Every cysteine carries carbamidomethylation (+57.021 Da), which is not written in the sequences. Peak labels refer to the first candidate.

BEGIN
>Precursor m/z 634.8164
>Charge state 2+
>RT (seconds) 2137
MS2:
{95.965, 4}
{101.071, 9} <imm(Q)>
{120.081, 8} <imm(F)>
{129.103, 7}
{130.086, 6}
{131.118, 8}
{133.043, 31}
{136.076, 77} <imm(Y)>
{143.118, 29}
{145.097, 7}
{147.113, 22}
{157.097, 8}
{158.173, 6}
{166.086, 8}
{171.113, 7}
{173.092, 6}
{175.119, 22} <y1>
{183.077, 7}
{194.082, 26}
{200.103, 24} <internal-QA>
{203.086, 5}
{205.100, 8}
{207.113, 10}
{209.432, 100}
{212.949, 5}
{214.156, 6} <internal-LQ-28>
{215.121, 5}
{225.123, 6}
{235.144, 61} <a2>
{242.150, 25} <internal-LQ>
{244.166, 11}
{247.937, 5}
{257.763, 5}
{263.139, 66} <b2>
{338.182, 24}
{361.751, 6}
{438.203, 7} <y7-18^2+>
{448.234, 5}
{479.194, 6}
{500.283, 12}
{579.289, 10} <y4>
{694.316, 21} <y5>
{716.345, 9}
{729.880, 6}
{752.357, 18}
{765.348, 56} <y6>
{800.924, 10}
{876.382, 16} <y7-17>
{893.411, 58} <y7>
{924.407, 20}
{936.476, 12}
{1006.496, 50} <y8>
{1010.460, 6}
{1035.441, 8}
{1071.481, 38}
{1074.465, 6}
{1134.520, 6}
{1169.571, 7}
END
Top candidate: VYLQADEQFR
Confidence: high, 99%
Mods: none
Theoretical neutral mass: 1267.6197 Da
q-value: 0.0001
Protein's organism: Synechocystis sp.

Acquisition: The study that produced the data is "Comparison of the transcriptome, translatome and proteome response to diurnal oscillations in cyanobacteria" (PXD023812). The biological material was derived from Synechocystis sp. PCC 6803 substr. GT-I. The sample: strain: PCC 6803 substrain GT-I; material: cells; medium: BG-11; setting: turbidostat photobioreactor, artificial day-night light regime, 7% CO2. The peptides come from proteins digested with trypsin. The mass spectrometer used was Q Exactive HF, with HCD as the fragmentation method.